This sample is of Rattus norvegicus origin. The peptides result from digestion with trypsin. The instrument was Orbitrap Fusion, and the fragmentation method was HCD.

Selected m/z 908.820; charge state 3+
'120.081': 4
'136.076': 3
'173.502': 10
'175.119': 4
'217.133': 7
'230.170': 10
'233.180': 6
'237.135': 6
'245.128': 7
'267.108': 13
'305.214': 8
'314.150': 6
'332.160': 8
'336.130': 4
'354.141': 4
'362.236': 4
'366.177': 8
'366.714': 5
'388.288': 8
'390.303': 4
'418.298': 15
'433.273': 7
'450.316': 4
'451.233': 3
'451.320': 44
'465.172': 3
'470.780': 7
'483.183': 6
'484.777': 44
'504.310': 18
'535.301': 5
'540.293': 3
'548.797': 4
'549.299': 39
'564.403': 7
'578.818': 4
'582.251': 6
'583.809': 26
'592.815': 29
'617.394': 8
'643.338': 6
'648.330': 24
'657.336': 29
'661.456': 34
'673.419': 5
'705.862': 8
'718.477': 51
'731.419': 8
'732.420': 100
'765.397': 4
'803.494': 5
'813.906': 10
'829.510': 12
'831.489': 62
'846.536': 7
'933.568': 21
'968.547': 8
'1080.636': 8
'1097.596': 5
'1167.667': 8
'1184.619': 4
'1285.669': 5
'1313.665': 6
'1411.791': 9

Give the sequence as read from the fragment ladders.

The precursor ion (m/z 908.820, charge 3+) has a neutral mass of 2723.438 Da.

y ions read from the C-terminal end; the starting point is water plus a proton (19.018):
y1 451.320: +432.302 = K(+304.21)
y2 564.403: +113.083 = L/I
y3 661.456: +97.053 = P
y4 718.477: +57.021 = G
y5 846.536: +128.059 = Q
y6 933.568: +87.032 = S
y7 1080.636: +147.068 = F
y8 1167.667: +87.031 = S
y10 1411.791: +244.124 = perhaps F + P, or L/I + M (order unknown)
Subtracting the last y ion from MH+: 1312.65 = an unresolved gap

We read the b series from the N-terminus, starting from a proton (1.007):
b1 362.236: +361.229 = G with the terminal +304.21
b2 433.273: +71.037 = A
b3 504.310: +71.037 = A
b4 617.394: +113.084 = L/I
b5 732.420: +115.026 = D
b6 831.489: +99.069 = V
b7 968.547: +137.058 = H
b8 1097.596: +129.049 = E
b9 1184.619: +87.023 = S
b10 1313.665: +129.046 = E

Sequence with mass gaps: (+304.21)-GAALDVHESE(244.124 Da)SFSQGPLK(+304.21). Each L may be isoleucine.

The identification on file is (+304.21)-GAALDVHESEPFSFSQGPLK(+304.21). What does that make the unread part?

244.124: PF, 244.121 by calculation
Calculated mass 2723.442 Da; observed 2723.438 Da.

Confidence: 0.99
Peak annotations:
m/z 732.42: b5
m/z 831.49: b6
m/z 718.48: y4
m/z 484.78: b7^2
m/z 451.32: y1
m/z 549.30: b8^2
m/z 661.46: y3
m/z 592.82: b9^2
m/z 657.34: b10^2
m/z 583.81: b9-18^2
m/z 648.33: b10-18^2
m/z 933.57: y6
m/z 504.31: b3
m/z 267.11: int(HE)
m/z 829.51: y5-17
m/z 813.91: b13-18^2
m/z 1411.79: y10
m/z 332.16: int(PFS)
m/z 617.39: b4
m/z 305.21: whole tag
m/z 968.55: b7
m/z 705.86: b11^2
m/z 1167.67: y8
m/z 366.18: int(VHE)
m/z 1080.64: y7
m/z 245.13: int(PF)
m/z 433.27: b2
m/z 846.54: y5
m/z 217.13: int(PF-28)
m/z 564.40: y2
m/z 314.15: int(PFS-18)
m/z 1313.67: b10
m/z 237.14: int(VH)
m/z 483.18: int(HESE)
m/z 1097.60: b8
m/z 1285.67: a10
m/z 803.49: a6
m/z 1184.62: b9
m/z 120.08: imm(F)
m/z 362.24: b1
m/z 336.13: int(HES-18)
m/z 354.14: int(HES)
m/z 540.29: b8-18^2